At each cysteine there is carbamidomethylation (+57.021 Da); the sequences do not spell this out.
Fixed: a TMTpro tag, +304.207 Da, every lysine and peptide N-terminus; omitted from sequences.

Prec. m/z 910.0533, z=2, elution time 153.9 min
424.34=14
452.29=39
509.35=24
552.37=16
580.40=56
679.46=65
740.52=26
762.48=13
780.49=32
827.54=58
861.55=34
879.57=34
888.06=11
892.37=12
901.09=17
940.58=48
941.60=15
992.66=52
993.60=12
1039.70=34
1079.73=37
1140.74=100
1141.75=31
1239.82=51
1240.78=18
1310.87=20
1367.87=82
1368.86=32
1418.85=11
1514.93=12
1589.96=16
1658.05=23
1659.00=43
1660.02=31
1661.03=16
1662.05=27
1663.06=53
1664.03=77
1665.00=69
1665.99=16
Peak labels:
424.34  a1
452.29  b1
509.35  b2
552.37  a3
580.40  b3
679.46  b4
740.52  y6
762.48  b5-H2O
780.49  b5
827.54  y7
861.55  b6-H2O
879.57  b6
901.09  precursor-H2O++
940.58  y8
941.60  y8 isotope
992.66  b7
993.60  b7 isotope
1039.70  y9
1079.73  b8
1140.74  y10
1141.75  y10 isotope
1239.82  y11
1240.78  y11 isotope
1310.87  y12
1367.87  y13
1368.86  y13 isotope
1418.85  b11
1514.93  b12-NH3
Candidate sequences:
1) FGAVTVISPLELIR	0.99
Molecular formula: C79[13C]7H144N18[15N]2O22; Calculated monoisotopic mass: 1818.0940 Da; Precursor mass error: -1.1 ppm; Backbone bonds with an ion: 9 of 13; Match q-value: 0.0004; Stretches of unproven order: P9-E11, L12-R14

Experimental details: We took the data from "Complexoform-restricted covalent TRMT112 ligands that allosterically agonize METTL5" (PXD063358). Species: Homo sapiens. Sample conditions: strain: Ramos; material: cells; extract: streptavidin enrichment of probe-labelled proteins (protein-directed ABPP); method: TMT multiplex, MS3, Orbitrap; multiplexed conditions: DMSO or competitors FWG-1A, FWG-1B, FWG-2A, FWG-2B (50 µM, 3 h) followed by alkyne probes FWG-3A, FWG-3B, FWG-4A, FWG-4B (10 µM, 1 h); fraction: 01. The digestion used trypsin. The fragmentation method was CID. Fragment masses are of low resolution, good to about 0.5 m/z.